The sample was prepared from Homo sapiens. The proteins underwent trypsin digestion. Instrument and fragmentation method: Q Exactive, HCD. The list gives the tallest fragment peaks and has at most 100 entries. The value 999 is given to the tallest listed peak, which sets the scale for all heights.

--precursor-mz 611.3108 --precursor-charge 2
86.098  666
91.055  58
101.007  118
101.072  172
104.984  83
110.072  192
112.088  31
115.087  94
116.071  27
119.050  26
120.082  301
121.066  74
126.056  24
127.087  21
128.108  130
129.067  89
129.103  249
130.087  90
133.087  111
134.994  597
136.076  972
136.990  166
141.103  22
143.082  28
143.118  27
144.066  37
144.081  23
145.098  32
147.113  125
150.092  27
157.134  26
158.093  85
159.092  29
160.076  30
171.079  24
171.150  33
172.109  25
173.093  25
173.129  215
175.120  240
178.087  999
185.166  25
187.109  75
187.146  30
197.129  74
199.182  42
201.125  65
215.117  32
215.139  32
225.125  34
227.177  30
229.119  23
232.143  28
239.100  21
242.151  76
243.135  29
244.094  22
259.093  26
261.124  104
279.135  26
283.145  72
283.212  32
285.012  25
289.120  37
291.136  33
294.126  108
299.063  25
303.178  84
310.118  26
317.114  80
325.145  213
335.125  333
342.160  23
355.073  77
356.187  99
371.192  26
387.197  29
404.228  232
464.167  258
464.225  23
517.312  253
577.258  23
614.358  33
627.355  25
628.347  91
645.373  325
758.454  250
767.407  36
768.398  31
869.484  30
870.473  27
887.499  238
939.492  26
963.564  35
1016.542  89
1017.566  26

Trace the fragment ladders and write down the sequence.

The precursor, m/z 611.3108 with charge state 2+, has neutral mass 1220.607 Da.

y series, reading in from the C-terminus, initial value water plus a proton (19.018):
y1 175.120: +156.102 = R
y2 232.143: +57.023 = G
y3 303.178: +71.035 = A
y4 404.228: +101.050 = T
y5 517.312: +113.084 = L/I
y6 645.373: +128.061 = Q
y7 758.454: +113.081 = L/I
y8 887.499: +129.045 = E
y9 1016.542: +129.043 = E
What is left from the last y ion to MH+: 205.07 = Y with the terminal +42.01

The b-ion series, read from the N-terminus, with a start of 1.007 (one proton):
b? 335.125: +334.118 = a gap that this step does not resolve
b? 464.167: +129.042 = E
b? 577.258: +113.091 = L/I

matched_peptide = (ac)-YEELQITAGR; calculated_mass = 1220.604 Da. The masses do not tell L from I, so that choice is not read from the ladders.

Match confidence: 85%
Fragment matches: imm(L/I) = 86.098; imm(Q) = 101.072; imm(R-NH3) = 112.088; int(AG) = 129.067; imm(Y) = 136.076; int(TA-CO) = 145.098; y1-NH3 = 158.093; int(TA) = 173.093; y1 = 175.120; a1 = 178.087; int(IT-CO) = 187.146; int(IT-H2O) = 197.129; y2-NH3 = 215.117; int(IT) = 215.139; int(EL-H2O) = 225.125; y2 = 232.143; int(LQ) = 242.151; int(EL) = 243.135; int(EE) = 259.093; y3 = 303.178; b2-H2O = 317.114; b2 = 335.125; int(ELQ) = 371.192; y4-NH3 = 387.197; y4 = 404.228; b3 = 464.167; y5 = 517.312; b4 = 577.258; y6-H2O = 627.355; y6-NH3 = 628.347; y6 = 645.373; y7 = 758.454; y8-H2O = 869.484; y8-NH3 = 870.473; y8 = 887.499; y9 = 1016.542